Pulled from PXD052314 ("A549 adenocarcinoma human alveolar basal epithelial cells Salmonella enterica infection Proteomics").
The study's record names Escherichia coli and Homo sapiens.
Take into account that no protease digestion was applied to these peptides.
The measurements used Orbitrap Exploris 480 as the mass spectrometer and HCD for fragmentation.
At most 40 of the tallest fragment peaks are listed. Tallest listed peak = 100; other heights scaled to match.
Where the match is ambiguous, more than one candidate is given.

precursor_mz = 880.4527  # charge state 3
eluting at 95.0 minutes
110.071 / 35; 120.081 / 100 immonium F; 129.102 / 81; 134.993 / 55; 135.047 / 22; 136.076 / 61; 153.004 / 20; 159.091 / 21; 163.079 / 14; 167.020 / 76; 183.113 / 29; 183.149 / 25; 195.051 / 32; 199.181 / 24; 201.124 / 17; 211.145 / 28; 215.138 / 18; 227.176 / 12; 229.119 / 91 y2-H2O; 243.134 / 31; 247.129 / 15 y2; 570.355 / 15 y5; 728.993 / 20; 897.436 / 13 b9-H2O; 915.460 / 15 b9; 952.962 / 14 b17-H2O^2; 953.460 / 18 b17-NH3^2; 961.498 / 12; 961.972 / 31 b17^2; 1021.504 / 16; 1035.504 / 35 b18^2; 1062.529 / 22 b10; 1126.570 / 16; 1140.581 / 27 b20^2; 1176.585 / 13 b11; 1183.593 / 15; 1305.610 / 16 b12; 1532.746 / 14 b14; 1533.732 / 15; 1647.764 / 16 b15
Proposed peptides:
  ESGEIRATAFNEQVDKFFPLIEV - strong
Calculated monoisotopic mass: 2638.3279 Da
Error: +3.2 ppm
Share of listed intensity explained: 40%
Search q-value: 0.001
Neutral mass: 2638.336 Da
Order not shown by the fragments: E1-A9, Q13-V14, K16-F17, P19-L20, E22-V23